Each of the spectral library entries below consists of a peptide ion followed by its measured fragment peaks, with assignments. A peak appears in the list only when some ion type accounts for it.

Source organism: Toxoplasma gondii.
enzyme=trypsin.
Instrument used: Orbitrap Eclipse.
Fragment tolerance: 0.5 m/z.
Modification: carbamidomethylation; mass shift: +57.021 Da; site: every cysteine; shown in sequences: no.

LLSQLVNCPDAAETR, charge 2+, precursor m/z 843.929
175.12 7 y1
199.21 24 a2
227.21 21 b2
276.20 13 y2
314.23 6 b3
405.30 5 y3
414.33 4 a4
424.29 8 b4-H2O
442.29 23 b4
443.35 6 b4 iso1
460.30 4 y8(2+)
476.32 7 y4
527.44 8 a5
537.33 6 b5-H2O
538.40 6 b5-NH3
547.36 22 y5
548.41 5 y5 iso1
555.42 14 b5
556.41 6 b5 iso1
636.45 5 b6-H2O
654.48 5 b6
662.32 3 y6
759.46 59 y7
760.42 18 y7 iso1
768.53 3 b7
919.53 40 y8
920.49 11 y8 iso1
928.62 5 b8
1016.56 8 y9-NH3
1033.57 100 y9
1034.56 41 y9 iso1
1115.64 4 y10-NH3
1132.61 62 y10
1133.64 33 y10 iso1
1245.75 29 y11
1246.73 16 y11 iso1
1373.76 4 y12
1460.83 11 y13
1461.89 6 y13 iso1
Conf.: very high, 99%

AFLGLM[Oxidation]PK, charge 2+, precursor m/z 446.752
86.04 48 imm. L/I
120.13 77 imm. F
129.08 9 y1-H2O
147.13 8 y1
191.16 100 a2
201.15 6 b2-H2O
219.16 36 b2
226.18 6 y2-H2O
244.18 38 y2
332.15 4 b3
391.23 9 y3
504.37 7 y4
561.41 52 y5
562.44 15 y5 iso1
674.51 40 y6
675.53 16 y6 iso1
Conf.: very high, 99%